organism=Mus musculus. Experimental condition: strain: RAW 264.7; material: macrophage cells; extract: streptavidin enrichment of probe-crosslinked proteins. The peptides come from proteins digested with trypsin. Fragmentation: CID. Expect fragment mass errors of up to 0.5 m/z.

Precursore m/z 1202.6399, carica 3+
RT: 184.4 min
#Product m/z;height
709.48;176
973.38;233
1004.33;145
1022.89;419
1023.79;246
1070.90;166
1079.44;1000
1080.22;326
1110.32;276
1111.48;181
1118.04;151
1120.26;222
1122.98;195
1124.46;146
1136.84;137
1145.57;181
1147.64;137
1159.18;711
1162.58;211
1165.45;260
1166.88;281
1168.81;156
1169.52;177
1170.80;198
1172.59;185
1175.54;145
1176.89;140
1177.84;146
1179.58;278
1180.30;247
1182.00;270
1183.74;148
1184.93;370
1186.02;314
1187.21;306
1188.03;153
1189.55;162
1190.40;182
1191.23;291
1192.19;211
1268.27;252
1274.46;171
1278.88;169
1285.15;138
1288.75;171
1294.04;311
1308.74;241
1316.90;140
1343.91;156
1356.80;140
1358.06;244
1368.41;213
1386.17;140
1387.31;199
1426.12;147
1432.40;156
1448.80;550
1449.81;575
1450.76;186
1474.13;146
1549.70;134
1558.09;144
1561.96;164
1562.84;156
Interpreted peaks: no ion series assigned
Sequence: unknown
Neutral mass: 3604.898 Da